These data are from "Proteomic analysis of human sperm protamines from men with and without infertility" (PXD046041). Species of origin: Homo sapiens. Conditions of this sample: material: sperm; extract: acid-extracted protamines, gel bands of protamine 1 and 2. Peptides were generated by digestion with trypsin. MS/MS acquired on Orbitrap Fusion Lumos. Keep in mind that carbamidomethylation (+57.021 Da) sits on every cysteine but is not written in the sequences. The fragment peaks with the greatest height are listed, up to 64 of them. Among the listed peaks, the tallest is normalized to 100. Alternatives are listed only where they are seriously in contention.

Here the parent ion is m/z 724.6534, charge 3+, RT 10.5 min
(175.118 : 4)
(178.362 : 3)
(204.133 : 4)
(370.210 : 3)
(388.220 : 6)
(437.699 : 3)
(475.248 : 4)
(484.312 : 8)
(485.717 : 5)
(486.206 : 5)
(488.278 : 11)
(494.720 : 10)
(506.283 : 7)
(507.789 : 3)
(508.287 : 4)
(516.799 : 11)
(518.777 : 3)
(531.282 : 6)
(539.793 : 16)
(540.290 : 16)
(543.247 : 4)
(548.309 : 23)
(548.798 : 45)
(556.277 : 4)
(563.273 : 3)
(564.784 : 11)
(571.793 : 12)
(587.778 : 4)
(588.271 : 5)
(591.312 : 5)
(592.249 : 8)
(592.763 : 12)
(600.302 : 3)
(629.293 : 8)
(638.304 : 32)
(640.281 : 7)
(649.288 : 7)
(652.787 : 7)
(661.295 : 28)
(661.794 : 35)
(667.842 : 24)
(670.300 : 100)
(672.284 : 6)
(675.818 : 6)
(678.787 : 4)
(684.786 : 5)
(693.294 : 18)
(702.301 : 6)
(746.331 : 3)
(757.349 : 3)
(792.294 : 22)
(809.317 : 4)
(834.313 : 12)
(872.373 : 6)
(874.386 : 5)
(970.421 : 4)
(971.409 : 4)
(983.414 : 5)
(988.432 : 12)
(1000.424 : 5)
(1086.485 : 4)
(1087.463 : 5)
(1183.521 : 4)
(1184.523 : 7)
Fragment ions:
204.133	y2
370.210	y4-H2O
388.220	y4
437.699	b9(2+)
475.248	y5
485.717	b10-H2O(2+)
486.206	b10-NH3(2+)
494.720	b10(2+)
543.247	b11(2+)
588.271	b6
592.763	y12(2+)
629.293	y7
746.331	b8
757.349	y8
872.373	y9
874.386	b9
970.421	b10-H2O
971.409	b10-NH3
983.414	y10-NH3
988.432	b10
1000.424	y10
1087.463	y11
1184.523	y12
Possible identities:
- GGQAHHGTQNPSQDQGN(-nh3)SPSGK - 0.70